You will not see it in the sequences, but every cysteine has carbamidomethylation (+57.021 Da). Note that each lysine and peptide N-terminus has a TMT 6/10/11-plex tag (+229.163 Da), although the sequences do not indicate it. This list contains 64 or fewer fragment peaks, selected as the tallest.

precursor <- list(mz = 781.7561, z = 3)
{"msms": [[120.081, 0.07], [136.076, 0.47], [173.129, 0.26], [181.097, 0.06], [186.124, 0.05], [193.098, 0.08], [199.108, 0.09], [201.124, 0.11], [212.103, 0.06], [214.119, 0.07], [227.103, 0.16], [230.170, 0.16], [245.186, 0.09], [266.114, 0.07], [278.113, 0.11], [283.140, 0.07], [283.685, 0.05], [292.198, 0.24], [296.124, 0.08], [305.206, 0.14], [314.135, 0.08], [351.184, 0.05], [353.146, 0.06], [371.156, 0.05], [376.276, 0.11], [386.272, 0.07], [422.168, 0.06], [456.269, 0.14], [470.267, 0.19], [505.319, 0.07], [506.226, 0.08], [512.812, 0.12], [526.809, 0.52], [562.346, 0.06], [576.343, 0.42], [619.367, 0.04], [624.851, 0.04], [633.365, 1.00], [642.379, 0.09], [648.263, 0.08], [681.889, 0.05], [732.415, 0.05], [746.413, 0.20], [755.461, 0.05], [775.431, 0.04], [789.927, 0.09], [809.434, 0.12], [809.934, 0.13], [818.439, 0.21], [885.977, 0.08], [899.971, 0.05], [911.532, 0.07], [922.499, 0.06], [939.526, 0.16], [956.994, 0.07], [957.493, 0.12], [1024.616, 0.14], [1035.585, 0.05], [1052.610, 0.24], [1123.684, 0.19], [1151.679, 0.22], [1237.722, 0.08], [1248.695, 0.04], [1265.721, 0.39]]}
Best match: RVYGSFLVNPESGYNVSLL [firm, 99%]
PTMs: only the fixed ones
Molecular formula: C105[13C]4H168N25[15N]O31
Precursor mass error: -0.4 ppm
Explained intensity: 80%
Bonds covered: 12 of 18
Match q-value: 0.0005
Peptide ends: one end was not made by the enzyme
Stretches of unproven order: V2-F6, V16-S17
Peaks accounted for:
ion	m/z
y(2)	245.186
b(1)	386.272
b(6)	939.526
b(6)++	470.267
b(7)	1052.610
b(7)++	526.809
b(8)	1151.679
b(8)++	576.343
b(9)	1265.721
b(9)++	633.365
b(10)++	681.889
b(11)++	746.413
b(12)++	789.927
b(13)++	818.439
b(14)++	899.971
b(15)++	956.994
b(5)-NH3	775.431
b(6)-NH3	922.499
b(7)-NH3	1035.585
b(9)-NH3	1248.695
b(9)-NH3++	624.851
b(13)-H2O++	809.434
a(6)	911.532
a(7)	1024.616
a(8)	1123.684
a(9)	1237.722
internal-SL-CO	173.129
internal-VN-CO	186.124
internal-PE-CO	199.108
internal-SL	201.124
internal-NP	212.103
internal-VN	214.119
internal-PE	227.103
internal-YN	278.113
internal-PES-H2O	296.124
internal-PES	314.135
internal-PESG	371.156
internal-SGYN	422.168
internal-PESGYN	648.263
Imm-F	120.081
Imm-Y	136.076
cleaved tag	230.170
b(13)-H2O++ iso1	809.934
b(15)++ iso1	957.493

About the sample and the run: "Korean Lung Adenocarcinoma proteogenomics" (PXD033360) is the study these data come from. The sample was sourced from Homo sapiens. The sample: material: lung tissue; clinical group: never-smoker lung adenocarcinoma without EGFR or ALK alteration; extract: tryptic peptides, high-pH reversed-phase fraction, global proteome; fraction: 13. Enzymatic digestion was performed using trypsin. The measurements used Q Exactive as the mass spectrometer and HCD for fragmentation.